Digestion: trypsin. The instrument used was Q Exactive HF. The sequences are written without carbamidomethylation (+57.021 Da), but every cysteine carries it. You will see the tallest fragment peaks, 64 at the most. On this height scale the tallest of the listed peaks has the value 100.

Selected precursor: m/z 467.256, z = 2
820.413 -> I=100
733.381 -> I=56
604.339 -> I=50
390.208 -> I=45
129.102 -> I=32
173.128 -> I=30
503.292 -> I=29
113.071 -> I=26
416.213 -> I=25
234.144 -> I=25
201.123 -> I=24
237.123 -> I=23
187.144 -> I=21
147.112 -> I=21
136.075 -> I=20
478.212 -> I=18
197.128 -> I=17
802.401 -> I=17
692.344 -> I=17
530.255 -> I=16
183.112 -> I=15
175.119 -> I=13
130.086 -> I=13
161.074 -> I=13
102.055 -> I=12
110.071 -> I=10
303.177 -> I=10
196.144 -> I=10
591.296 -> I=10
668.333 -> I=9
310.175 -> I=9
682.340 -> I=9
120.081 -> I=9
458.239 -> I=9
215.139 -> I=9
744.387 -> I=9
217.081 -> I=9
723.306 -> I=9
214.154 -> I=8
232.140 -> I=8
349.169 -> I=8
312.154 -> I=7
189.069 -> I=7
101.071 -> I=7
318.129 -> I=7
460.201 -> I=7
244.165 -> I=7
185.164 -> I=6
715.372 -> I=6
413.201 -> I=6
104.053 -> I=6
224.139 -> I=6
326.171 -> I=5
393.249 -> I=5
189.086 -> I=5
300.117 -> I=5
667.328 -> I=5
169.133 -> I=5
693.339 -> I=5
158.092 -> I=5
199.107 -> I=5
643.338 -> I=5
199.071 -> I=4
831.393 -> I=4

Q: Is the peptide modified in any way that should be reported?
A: The answer is no.

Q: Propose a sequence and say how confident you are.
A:
* ISETLSAGR (very strong)

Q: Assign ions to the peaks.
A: 102.055 [imm. E], 158.092 [y1-NH3], 173.128 [a2], 175.119 [y1], 183.112 [b2-H2O], 187.144 [internal TL-CO], 189.086 [internal SE-CO], 197.128 [internal TL-H2O], 199.071 [internal SE-H2O], 201.123 [b2], 215.139 [internal TL], 217.081 [internal SE], 232.140 [y2], 300.117 [internal SET-H2O], 303.177 [y3], 312.154 [b3-H2O], 318.129 [internal SET], 390.208 [y4], 413.201 [b4-H2O], 503.292 [y5], 604.339 [y6], 715.372 [y7-H2O], 733.381 [y7], 802.401 [y8-H2O], 820.413 [y8]